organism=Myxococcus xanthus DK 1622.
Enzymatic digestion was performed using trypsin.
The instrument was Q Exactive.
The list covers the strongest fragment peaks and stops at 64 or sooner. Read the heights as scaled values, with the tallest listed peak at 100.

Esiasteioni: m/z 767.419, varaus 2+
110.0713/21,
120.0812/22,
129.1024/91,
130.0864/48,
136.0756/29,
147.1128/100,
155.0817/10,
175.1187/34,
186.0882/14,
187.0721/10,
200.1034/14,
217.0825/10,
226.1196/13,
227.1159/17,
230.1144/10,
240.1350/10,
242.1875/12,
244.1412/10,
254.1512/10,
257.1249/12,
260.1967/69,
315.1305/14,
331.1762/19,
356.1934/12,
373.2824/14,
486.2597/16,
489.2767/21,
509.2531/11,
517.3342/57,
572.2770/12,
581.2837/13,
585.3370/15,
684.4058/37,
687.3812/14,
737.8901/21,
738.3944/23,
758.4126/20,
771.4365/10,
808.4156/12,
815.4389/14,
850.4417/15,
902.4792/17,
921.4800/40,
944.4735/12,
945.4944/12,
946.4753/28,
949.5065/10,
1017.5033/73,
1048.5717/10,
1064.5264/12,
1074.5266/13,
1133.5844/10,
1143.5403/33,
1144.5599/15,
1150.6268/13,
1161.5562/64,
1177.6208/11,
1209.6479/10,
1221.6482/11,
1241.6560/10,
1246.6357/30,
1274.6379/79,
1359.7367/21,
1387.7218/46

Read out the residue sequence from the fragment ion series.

The precursor at m/z 767.419, charge 2+, has a neutral mass of 1532.823 Da.

y ions read from the C-terminal end; the starting point is water plus a proton (19.018):
y1 147.1128: +128.0950 = K
y2 260.1967: +113.0839 = L/I
y3 373.2824: +113.0857 = L/I
y5 517.3342: +144.0518 = a gap that may be G + S (this step gives no order)
y(n) 850.4417: +333.1075 = a gap that may be M(+15.99) + W (this step gives no order)
y(n) 949.5065: +99.0648 = V
y(n) 1048.5717: +99.0652 = V
y(n) 1177.6208: +129.0491 = E
Intact peptide (MH+) less the final y ion: 356.21 = a stretch that the mass alone does not identify

Reading from the N-terminal end, the b series starts at a proton (1.007):
b2 244.1412: +243.1339 = a gap that may be D + K, or R + S (this step gives no order)
b(n) 585.3370: +341.1958 = a stretch that the mass alone does not identify
b(n) 684.4058: +99.0688 = V
b(n) 771.4365: +87.0307 = S
b(n) 902.4792: +131.0427 = M
b(n) 1017.5033: +115.0241 = D
b(n) 1074.5266: +57.0233 = G
b(n) 1161.5562: +87.0296 = S
b(n) 1274.6379: +113.0817 = L/I
b(n) 1387.7218: +113.0839 = L/I
Difference between MH+ less water and the last b ion: 128.10 = K

From b 244.1412, y 1177.6208 and the neutral mass: 113.08 = L/I

That gives {243.1339}LEVVSMDGSLLK; these steps do not settle the rest. Leu and Ile weigh the same, so both are written L.

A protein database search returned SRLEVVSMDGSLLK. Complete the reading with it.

The gap of 243.1339 is SR, calculated 243.133.
The whole peptide comes to 1532.823 Da, against 1532.823 measured.

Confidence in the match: high
Annotated peaks:
147.11  y1
260.20  y2
373.28  y3
517.33  y5
850.44  y8
949.51  y9
1048.57  y10
1177.62  y11
244.14  b2
585.34  b5
684.41  b6
771.44  b7
902.48  b8
1017.50  b9
509.25  b9 2+
1074.53  b10
1161.56  b11
581.28  b11 2+
1274.64  b12
1387.72  b13
129.10  y1-H2O
130.09  y1-NH3
242.19  y2-H2O
227.12  b2-NH3
1143.54  b11-H2O
572.28  b11-H2O 2+
1359.74  a13
758.41  precursor-H2O 2+